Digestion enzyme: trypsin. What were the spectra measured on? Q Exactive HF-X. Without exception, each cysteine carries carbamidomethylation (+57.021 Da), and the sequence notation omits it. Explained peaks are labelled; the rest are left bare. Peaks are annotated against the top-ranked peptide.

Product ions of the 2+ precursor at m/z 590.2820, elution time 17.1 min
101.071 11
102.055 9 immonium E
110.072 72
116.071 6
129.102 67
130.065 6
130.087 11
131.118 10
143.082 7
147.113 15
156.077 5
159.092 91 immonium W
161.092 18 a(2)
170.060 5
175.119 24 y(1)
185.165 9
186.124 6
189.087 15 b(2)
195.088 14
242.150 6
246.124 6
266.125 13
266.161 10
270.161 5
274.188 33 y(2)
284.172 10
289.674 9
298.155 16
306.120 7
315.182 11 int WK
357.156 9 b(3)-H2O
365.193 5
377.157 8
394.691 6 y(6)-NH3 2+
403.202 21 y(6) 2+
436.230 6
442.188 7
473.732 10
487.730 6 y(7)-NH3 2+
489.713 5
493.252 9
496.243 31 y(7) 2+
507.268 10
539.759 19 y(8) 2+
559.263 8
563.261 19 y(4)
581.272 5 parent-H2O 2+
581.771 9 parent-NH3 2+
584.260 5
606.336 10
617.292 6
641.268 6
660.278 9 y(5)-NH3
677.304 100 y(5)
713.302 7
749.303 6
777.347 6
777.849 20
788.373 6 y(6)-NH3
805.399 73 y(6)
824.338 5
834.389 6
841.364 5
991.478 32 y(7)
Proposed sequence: TSWKNCEVR, probability 99%
Calculated monoisotopic mass: 1178.5502 Da
Precursor mass error: -0.7 ppm
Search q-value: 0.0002
Observed mass: 1178.549 Da
Stretches of unproven order: C6-E7